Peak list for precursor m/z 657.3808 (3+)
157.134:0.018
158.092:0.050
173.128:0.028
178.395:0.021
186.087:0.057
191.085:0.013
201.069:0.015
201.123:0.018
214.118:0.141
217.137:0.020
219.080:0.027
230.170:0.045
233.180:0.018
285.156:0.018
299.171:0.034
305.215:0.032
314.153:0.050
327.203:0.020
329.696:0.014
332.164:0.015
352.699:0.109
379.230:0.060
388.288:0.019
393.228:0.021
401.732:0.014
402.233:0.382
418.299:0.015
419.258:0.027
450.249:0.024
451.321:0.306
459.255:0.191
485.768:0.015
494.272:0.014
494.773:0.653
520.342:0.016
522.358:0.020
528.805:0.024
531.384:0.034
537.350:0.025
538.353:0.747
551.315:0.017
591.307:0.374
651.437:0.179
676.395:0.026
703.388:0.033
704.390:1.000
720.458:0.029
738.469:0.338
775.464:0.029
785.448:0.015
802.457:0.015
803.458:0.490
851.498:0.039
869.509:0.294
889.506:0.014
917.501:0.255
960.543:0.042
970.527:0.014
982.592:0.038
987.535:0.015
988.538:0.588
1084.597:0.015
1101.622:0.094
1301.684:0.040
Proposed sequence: [+304.2071]-NGDLVNAIMSLSK[+304.2071]
Conf.: firm, 99%
Could also be: none in contention
Elemental formula: C73[13C]14H150N18[15N]4O26S
Error: +2.1 ppm
Matched intensity: 78%
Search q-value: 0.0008
Organism: Saccharomyces cerevisiae
Fragment ions: 158.092 int NA-CO, 173.128 int SL-CO, 186.087 int NA, 191.085 int MS-CO, 201.069 int MS-H2O, 201.123 int SL, 214.118 int VN, 219.080 int MS, 285.156 int VNA, 299.171 int NAI, 305.215 tag ion, 314.153 int IMS-H2O, 327.203 int LVN, 332.164 int IMS, 419.258 b1, 451.321 y1, 459.255 b2-NH3, 520.342 y2-H2O, 538.353 y2, 591.307 b3, 651.437 y3, 676.395 a4, 704.390 b4, 720.458 y4-H2O, 738.469 y4, 775.464 a5, 785.448 b5-H2O, 803.458 b5, 851.498 y5-H2O, 869.509 y5, 889.506 a6, 917.501 b6, 960.543 a7, 970.527 b7-H2O, 982.592 y6, 988.538 b7, 1084.597 b8-NH3, 1101.622 b8, 1301.684 b10-H2O

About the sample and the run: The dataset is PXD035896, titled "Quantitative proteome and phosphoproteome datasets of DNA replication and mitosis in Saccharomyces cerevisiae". The sample under study is from Saccharomyces cerevisiae. Sample conditions: strain: W303; material: cells; genotype: wild type; medium: YEPD (yeast extract, peptone, glucose); method: TMT isobaric labelling. Digestion protease: trypsin. MS/MS fragmentation: HCD.